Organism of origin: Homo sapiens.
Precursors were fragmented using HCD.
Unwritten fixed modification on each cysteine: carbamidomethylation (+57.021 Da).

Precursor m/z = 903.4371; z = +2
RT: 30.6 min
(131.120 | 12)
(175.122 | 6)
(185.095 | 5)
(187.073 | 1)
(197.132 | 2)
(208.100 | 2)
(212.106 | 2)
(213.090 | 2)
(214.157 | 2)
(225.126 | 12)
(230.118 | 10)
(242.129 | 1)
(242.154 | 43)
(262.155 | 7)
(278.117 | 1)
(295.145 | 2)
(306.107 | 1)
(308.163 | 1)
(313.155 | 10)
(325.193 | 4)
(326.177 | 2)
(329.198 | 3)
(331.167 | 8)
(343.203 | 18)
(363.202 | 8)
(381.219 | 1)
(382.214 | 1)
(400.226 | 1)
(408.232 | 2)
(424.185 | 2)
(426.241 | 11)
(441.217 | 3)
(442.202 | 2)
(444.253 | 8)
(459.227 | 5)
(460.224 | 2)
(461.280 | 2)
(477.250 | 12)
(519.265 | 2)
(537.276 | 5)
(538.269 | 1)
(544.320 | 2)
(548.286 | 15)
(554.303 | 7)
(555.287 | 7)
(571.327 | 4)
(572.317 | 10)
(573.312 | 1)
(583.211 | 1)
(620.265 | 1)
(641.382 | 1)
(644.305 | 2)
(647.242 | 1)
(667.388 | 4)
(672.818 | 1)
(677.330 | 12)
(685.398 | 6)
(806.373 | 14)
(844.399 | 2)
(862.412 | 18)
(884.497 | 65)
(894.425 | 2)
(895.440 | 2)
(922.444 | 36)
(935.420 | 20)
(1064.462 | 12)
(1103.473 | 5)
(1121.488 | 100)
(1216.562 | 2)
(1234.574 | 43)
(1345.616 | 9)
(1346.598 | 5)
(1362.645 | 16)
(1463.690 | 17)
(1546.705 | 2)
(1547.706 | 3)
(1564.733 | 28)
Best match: IQTTQLGEEEEANTSR
How sure: secure
Elemental formula: C72H120N22O32; Theoretical neutral mass: 1804.8439 Da; Bond coverage: 14 of 15; Species: Homo sapiens; Residues whose order the peaks leave open: I1-Q2
Labelled peaks: 1121.488 y10+; 242.154 b2+; 1234.574 y11+; 1564.733 y14+; 935.420 y8+; 343.203 b3+; 1463.690 y13+; 1362.645 y12+; 548.286 y5+; 806.373 y7+; 1064.462 y9+; 477.250 y4+; 225.126 b2-NH3+; 677.330 y6+; 426.241 b4-H2O+; 313.155 int(QTT-H2O); 230.118 int(QT); 572.317 b5+; 1345.616 y12-NH3+; 331.167 int(QTT); 363.202 y3+; 444.253 b4+; 554.303 b5-H2O+; 262.155 y2+; 555.287 b5-NH3+; 175.122 y1+; 685.398 b6+; 1103.473 y10-H2O+; 459.227 int(QTTQ); 325.193 b3-H2O+; 667.388 b6-H2O+; 1547.706 y14-NH3+; 212.106 int(QT-H2O); 214.157 a2+; 1216.562 y11-H2O+; 326.177 b3-NH3+; 1546.705 y14-H2O+; 460.224 y4-NH3+; 544.320 a5+; 672.818 y12-H2O++; 400.226 int(TQLG); 187.073 int(GE)